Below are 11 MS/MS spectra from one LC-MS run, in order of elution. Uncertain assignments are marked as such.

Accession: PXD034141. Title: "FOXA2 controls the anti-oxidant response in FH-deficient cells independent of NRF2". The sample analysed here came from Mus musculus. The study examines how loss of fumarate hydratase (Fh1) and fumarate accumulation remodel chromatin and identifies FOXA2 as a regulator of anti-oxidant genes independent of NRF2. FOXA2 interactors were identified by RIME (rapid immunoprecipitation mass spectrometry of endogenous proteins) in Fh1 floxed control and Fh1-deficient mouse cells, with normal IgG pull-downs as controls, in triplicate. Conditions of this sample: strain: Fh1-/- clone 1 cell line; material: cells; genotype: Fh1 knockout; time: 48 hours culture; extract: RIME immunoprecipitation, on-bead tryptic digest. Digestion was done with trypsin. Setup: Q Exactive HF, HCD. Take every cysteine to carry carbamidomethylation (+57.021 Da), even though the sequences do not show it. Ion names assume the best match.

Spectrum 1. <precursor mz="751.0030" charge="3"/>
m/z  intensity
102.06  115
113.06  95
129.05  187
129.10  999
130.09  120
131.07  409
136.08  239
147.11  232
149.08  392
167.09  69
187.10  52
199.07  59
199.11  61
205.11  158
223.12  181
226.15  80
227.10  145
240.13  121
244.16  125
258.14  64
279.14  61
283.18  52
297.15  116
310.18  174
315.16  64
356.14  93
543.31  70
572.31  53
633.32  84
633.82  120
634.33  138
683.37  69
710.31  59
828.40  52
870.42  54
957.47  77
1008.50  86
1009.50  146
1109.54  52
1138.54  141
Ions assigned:
ion	m/z
immonium E	102.06
y1-H2O	129.10
y1-NH3	130.09
y1	147.11
y2-H2O	226.15
y2	244.16
y5	543.31
y7-H3PO4	683.37
y6	710.31
b8	828.40
y11-H3PO4	1109.54
Rank 1: SSPKEEVASEPEEAAS[+79.9663]PTTPK, probability 0.90
Formula: C91H148N23O41P | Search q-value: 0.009

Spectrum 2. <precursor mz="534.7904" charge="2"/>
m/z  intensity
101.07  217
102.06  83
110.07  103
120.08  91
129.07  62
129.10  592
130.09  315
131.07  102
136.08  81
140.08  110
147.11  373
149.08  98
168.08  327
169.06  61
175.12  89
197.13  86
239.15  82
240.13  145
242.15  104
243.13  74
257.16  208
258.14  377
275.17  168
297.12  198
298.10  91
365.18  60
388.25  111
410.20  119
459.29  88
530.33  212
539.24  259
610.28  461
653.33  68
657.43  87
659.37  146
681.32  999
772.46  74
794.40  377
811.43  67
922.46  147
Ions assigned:
ion	m/z
a1	101.07
immonium E	102.06
y1-H2O	129.10
y1-NH3	130.09
y1	147.11
b2-H2O	168.08
b2-NH3	169.06
internal LQ	242.15
internal LE	243.13
y2-H2O	257.16
y2-NH3	258.14
y2	275.17
b3	297.12
y3	388.25
b4	410.20
y4	459.29
y5	530.33
b5	539.24
b6	610.28
a7	653.33
y6	659.37
b7	681.32
y7	772.46
b8	794.40
b9	922.46
Rank 1: QGE[-18.0106]LEAALQK, probability 0.90
Formula: C46H77N13O16 | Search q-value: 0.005

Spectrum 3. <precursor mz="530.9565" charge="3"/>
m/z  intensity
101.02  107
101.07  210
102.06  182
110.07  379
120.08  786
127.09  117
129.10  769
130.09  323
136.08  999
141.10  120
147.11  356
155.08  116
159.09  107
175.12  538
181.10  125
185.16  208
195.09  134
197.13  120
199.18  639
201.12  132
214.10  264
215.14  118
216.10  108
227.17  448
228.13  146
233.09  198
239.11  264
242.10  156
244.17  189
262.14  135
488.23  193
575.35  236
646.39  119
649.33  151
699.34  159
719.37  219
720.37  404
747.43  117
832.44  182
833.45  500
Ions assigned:
ion	m/z
immonium Q	101.07
y1	175.12
a2	185.16
y5	575.35
y6	646.39
y7	747.43
Rank 1: VLQDSTAQTASTLVR at M+1, probability 0.80; other, probability 0.20

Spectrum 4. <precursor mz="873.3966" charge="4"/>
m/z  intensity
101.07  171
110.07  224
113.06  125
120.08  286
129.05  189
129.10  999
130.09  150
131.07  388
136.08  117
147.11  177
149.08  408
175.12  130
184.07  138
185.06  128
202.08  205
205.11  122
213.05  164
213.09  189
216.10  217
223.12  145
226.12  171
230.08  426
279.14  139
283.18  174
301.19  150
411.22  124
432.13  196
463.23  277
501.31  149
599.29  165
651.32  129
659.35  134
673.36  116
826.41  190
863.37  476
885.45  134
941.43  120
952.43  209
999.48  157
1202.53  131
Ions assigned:
ion	m/z
immonium Q	101.07
immonium H	110.07
a2	202.08
b2-NH3	213.05
b2	230.08
internal PAEL	411.22
b4	432.13
internal VPEH	463.23
internal PVPEHV	659.35
y8	863.37
Rank 1: NDSDPVPEHVPAELPEEKTESPTQPSDTDKNS at M+1, probability 0.55; NDSDPVPEHVPAELPEEKTESPTQ[+0.9840]PSDTDKNS, probability 0.05; other, probability 0.40

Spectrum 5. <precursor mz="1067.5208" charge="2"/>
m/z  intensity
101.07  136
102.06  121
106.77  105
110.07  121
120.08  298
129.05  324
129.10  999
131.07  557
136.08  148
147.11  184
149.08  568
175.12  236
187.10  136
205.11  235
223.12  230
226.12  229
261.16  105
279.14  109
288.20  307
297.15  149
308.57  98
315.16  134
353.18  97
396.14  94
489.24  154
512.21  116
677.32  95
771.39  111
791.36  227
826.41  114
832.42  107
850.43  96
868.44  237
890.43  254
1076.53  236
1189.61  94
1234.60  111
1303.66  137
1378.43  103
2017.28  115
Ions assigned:
ion	m/z
y1-H2O	129.10
y1	147.11
y3	261.16
y6	489.24
y8	677.32
y9	791.36
y10	890.43
y12	1076.53
y13	1189.61
y14	1303.66
Rank 1: LSGDGM[+15.9949]GPVNISVVNSTGGNGGK at M+1, probability 0.90
Formula: C86H145N27O34S | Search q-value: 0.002

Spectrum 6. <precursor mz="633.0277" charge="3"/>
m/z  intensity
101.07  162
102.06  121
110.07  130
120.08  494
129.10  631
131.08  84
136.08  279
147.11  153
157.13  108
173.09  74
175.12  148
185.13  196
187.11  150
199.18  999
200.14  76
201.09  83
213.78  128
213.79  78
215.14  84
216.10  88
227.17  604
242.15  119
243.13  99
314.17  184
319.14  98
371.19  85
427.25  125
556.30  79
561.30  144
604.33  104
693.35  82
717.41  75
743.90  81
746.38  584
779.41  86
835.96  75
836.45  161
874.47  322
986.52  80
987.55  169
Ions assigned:
ion	m/z
immonium Q	101.07
immonium E	102.06
internal LA-CO	157.13
internal AE-CO	173.09
y1	175.12
internal LA	185.13
a2	199.18
internal AE	201.09
internal EL-CO	215.14
b2	227.17
internal QL	242.15
internal EL	243.13
internal LAE	314.17
internal LEQ	371.19
internal LLAE	427.25
y4	561.30
y12++	743.90
y6	746.38
y13++	779.41
y14++	835.96
y7	874.47
y8	987.55
Rank 1: ILLAELEQLKGQGK[+114.0317]SR, probability 0.85; other, probability 0.15
Formula: C83H145N23O27 | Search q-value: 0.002

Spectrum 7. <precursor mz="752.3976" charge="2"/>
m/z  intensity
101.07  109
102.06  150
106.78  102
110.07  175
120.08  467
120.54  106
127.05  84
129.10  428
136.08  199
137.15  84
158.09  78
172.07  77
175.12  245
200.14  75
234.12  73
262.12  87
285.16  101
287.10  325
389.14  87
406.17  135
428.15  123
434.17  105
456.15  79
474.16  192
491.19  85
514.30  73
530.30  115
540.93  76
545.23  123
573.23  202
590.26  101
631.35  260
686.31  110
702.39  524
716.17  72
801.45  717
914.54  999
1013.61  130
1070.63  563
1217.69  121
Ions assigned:
ion	m/z
immonium F	120.08
y1-NH3	158.09
b2	172.07
y1	175.12
internal NVA	285.16
b3	287.10
a4	406.17
b4	434.17
b5-NH3	474.16
b5	491.19
y5	530.30
b6-NH3	573.23
b6	590.26
y6	631.35
b7-NH3	686.31
y7	702.39
y8	801.45
y9	914.54
y10	1013.61
y11	1070.63
y12	1217.69
Rank 1: NGN[+0.9840]FGVLVATNVAAR, probability 0.95
Formula: C65H106N20O21 | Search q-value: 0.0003

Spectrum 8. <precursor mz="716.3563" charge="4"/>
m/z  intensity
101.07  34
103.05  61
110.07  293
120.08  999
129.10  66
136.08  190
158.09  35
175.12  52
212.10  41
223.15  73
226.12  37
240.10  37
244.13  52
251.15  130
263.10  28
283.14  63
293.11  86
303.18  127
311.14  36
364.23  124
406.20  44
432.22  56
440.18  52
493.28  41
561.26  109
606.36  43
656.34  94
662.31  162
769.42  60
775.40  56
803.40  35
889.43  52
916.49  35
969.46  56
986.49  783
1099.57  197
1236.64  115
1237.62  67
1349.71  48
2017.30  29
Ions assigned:
ion	m/z
immonium Q	101.07
immonium H	110.07
immonium F	120.08
immonium Y	136.08
y1-NH3	158.09
y1	175.12
internal PN	212.10
internal LH-CO	223.15
internal N[+0.9840]K	244.13
internal LH	251.15
b2	263.10
internal FY-CO	283.14
internal YE	293.11
y2	303.18
internal FY	311.14
internal ILH	364.23
internal YEI	406.20
y3	432.22
internal FYE	440.18
internal EILH	493.28
y4	561.26
y5	662.31
y6	775.40
y7	889.43
y8-NH3	969.46
y8	986.49
y9	1099.57
y10	1236.64
y11	1349.71
Rank 1: FN[+0.9840]KEQQNAFYEILHLPNLTEEQR, probability 0.80; FNKEQQN[+0.9840]AFYEILHLPNLTEEQR, probability 0.10

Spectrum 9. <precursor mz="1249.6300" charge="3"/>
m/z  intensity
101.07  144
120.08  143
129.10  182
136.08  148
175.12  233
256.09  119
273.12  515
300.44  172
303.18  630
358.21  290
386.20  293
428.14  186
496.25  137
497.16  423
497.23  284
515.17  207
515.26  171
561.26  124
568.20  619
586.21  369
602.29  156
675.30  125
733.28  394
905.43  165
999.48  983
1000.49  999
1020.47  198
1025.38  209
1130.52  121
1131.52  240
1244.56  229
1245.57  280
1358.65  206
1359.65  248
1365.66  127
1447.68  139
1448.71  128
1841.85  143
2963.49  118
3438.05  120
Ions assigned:
ion	m/z
immonium Q	101.07
immonium Y	136.08
y1	175.12
b3-NH3	256.09
b3	273.12
y2	303.18
a4	358.21
b4	386.20
b5-H2O	496.25
b5-NH3	497.23
y4	515.26
y5	602.29
b8	905.43
y9	1020.47
y13	1447.68
y17	1841.85
Rank 1: TGNLQLYDLASGTLLETIAAHDGALWSMSLSPDQR at M+2, probability 0.90
Formula: C163H258N44O55S | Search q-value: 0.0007

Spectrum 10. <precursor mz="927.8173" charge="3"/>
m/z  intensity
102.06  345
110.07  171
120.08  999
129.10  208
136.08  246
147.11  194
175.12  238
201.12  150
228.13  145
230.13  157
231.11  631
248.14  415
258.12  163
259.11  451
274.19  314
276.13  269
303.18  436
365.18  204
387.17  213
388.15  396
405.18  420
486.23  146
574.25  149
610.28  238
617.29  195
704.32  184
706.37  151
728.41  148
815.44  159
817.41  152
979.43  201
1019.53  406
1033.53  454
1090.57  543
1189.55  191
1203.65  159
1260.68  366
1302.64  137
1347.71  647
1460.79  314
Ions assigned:
ion	m/z
immonium E	102.06
immonium H	110.07
immonium F	120.08
y1-H2O	129.10
y1	147.11
internal IS	201.12
a2	248.14
b2-H2O	258.12
b2-NH3	259.11
b2	276.13
y3	365.18
b3-H2O	387.17
b3-NH3	388.15
b3	405.18
b4-H2O	486.23
b5-NH3	574.25
internal PDGSFL	617.29
y6	728.41
y7	815.44
y9	1019.53
y10	1090.57
b11-H2O	1189.55
y11	1203.65
y12	1260.68
b12-H2O	1302.64
y13	1347.71
y14	1460.79
Rank 1: QFEVSPDGSFLLISGIAGFSHLLSMK at M+1, probability 0.90
Formula: C128H198N30O37S | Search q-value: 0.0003

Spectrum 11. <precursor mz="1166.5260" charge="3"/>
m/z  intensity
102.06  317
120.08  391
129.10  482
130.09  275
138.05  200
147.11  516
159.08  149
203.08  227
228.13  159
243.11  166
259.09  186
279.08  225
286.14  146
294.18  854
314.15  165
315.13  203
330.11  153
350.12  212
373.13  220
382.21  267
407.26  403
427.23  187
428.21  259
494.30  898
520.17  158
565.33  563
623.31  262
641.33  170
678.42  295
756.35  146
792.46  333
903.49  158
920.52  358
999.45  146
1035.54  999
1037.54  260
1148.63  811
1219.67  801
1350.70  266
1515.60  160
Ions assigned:
ion	m/z
immonium E	102.06
immonium F	120.08
y1-H2O	129.10
y1-NH3	130.09
y1	147.11
internal AS	159.08
internal MA	203.08
internal NL	228.13
internal QN	243.11
internal EE	259.09
internal M[+15.9949]M	279.08
internal LGD	286.14
y2	294.18
b4	315.13
internal AM[+15.9949]M	350.12
internal NEE	373.13
y3	407.26
internal QNLA	427.23
b5	428.21
y4	494.30
y5	565.33
b8-H2O	623.31
b8	641.33
y6	678.42
b9	756.35
y7	792.46
y8-NH3	903.49
y8	920.52
y9	1035.54
y10	1148.63
y11	1219.67
y12	1350.70
b15	1515.60
Rank 1: AGN[+0.9840]ALGGVDNEEEEELGDEAM[+15.9949]MALDQNLASLFK, probability 0.50; other, probability 0.50